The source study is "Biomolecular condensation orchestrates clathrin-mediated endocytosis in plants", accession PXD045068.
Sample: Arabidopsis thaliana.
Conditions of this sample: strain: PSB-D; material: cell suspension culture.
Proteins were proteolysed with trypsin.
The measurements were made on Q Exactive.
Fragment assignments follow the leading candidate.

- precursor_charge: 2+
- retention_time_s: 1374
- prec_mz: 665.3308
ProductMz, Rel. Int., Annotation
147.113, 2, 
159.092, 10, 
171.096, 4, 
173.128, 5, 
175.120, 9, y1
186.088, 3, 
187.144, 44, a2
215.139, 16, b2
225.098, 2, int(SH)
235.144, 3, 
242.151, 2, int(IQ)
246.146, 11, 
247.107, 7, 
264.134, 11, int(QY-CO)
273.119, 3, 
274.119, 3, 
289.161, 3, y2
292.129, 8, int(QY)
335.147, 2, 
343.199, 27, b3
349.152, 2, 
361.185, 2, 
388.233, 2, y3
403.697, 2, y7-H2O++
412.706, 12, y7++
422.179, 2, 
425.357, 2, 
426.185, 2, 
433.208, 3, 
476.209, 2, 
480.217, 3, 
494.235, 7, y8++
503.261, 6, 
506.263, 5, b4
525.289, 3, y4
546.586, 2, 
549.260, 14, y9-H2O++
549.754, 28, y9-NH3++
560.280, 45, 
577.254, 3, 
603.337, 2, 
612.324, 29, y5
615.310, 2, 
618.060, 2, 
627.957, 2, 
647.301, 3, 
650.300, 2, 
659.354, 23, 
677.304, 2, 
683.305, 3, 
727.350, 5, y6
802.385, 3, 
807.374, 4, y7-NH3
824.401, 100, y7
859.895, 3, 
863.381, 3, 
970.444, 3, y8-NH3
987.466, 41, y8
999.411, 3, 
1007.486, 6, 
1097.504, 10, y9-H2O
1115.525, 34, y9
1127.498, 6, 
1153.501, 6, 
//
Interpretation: TIQYPDSHVNR - high
Modified residues: none
Calculated mass: 1328.6473 Da
Share of listed intensity explained: 68%
Backbone bonds with an ion: 9 of 10
Protein match: Target of rapamycin complex subunit LST8-1 (LST8-1, Q9LV27)
Protein's organism: Arabidopsis thaliana
Residues whose order the peaks leave open: T1-I2